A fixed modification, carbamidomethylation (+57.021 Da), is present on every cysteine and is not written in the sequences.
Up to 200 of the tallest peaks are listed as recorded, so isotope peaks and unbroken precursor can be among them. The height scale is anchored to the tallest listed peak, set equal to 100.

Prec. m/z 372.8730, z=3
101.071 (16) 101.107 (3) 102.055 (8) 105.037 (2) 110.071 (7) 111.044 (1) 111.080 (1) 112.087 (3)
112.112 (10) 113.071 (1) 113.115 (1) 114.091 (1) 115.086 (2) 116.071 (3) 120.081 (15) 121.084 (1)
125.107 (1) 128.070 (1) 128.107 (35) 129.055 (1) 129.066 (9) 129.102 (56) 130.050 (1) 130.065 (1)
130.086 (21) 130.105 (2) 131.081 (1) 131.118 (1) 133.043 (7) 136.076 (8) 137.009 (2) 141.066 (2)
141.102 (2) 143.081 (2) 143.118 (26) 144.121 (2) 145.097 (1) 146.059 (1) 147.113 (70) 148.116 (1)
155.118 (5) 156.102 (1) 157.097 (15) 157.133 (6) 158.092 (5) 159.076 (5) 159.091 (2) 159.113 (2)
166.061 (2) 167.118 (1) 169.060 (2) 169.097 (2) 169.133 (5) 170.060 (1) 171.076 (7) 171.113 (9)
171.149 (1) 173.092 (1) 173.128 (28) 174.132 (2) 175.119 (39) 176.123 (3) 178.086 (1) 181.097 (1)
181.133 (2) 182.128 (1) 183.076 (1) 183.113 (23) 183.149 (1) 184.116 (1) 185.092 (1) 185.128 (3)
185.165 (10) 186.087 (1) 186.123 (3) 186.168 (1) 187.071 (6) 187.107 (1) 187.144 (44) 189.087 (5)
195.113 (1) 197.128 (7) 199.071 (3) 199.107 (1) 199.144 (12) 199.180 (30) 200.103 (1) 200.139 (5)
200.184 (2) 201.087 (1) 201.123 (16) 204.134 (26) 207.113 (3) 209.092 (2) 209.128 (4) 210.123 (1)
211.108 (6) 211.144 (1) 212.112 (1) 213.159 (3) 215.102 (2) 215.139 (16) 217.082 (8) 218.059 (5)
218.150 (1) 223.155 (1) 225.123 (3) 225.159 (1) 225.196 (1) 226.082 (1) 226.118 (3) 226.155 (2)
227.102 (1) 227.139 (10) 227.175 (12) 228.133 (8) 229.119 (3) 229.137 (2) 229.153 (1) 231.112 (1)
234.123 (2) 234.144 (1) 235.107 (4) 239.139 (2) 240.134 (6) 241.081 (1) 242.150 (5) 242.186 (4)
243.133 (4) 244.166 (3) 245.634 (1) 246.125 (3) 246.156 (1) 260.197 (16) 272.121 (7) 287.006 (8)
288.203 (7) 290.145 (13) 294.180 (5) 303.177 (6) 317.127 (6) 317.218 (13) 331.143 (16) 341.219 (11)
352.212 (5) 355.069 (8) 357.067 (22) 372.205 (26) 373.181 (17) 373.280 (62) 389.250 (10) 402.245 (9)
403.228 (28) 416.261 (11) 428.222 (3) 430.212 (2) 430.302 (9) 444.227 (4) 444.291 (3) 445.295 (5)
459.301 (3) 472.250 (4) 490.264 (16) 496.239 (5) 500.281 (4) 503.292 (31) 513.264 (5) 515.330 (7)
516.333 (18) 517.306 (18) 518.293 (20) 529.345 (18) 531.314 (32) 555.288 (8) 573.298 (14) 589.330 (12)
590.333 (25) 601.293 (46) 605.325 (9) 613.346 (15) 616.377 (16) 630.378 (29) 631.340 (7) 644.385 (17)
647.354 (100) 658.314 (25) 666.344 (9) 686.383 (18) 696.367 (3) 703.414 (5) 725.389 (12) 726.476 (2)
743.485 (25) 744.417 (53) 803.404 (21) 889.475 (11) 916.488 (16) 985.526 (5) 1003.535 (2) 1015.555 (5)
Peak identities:
147.11	y(1)
244.17	y(2)
341.22	y(3)
171.11	y(3)++
616.38	y(5)
703.41	y(6)
352.21	y(6)++
889.48	y(8)
228.13	b(2)
129.10	y(1)-H2O
130.09	y(1)-NH3
226.16	y(2)-H2O
227.14	y(2)-NH3
686.38	y(6)-NH3
210.12	b(2)-H2O
211.11	b(2)-NH3
428.22	b(8)-H2O++
101.07	a(1)
200.14	a(2)
101.11	imm. K
102.06	imm. E
120.08	imm. F
121.08	imm. F M+1
148.12	y(1) M+1
212.11	b(2)-NH3 M+1
229.14	b(2) M+1
Suggested sequence: QVGESFKPPK
Confidence in the match: fairly high, 90%
Modified residues: none | Chemical formula: C51H81N13O15 | Error: -0.3 ppm | Precursor neutral mass: 1115.597 Da | Residues whose order the peaks leave open: Q1-V2, G3-E4, F6-K7

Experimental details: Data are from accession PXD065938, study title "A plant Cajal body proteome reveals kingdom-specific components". Source species: Nicotiana benthamiana. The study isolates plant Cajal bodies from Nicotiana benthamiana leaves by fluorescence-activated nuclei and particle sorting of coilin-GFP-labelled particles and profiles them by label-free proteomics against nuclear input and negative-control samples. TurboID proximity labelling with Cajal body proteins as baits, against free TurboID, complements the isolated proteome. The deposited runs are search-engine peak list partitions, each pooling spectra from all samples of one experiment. Proteins were cut into peptides with trypsin. Peaks come from MaxQuant's processed lists, in which most multiply charged fragments are given as 1+.